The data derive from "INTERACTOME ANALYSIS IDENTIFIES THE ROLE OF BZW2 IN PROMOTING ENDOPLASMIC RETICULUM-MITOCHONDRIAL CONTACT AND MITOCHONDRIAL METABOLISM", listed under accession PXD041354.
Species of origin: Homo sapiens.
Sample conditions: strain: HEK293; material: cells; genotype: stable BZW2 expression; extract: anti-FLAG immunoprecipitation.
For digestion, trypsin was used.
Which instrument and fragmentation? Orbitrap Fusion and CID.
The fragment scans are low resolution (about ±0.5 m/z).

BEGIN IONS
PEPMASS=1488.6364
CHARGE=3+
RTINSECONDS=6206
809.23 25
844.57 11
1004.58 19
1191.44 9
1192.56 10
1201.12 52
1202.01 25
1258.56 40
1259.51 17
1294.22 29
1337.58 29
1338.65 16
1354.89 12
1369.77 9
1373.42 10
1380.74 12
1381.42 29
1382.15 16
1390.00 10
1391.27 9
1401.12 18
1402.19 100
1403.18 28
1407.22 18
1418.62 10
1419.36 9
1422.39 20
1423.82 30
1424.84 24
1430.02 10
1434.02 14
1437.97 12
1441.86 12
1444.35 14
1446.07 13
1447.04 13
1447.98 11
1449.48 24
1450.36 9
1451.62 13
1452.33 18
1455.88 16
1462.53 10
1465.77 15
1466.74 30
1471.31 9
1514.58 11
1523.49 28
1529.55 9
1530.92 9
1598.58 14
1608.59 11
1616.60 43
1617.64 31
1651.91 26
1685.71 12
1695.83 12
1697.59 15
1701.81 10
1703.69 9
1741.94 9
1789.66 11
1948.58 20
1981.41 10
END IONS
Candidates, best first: {"NQPYIDDEWSGLN[Deamidated]GLSSADPNSDWNAPAEEWGNWVDEER": "75%"}
Measured neutral mass: 4462.887 Da
Identified fragments:
1201.12 y20++
1616.60 y13
1258.56 y21++
1617.64 y13 isotope
1294.22 y22++
1337.58 y23++
1381.42 y24++
1523.49 y27++
1004.58 y8
1598.58 y13-H2O
1437.97 y25++
1685.71 b15-H2O
1608.59 y29++
844.57 y14++
1418.62 b12
1981.41 y35++
1703.69 b15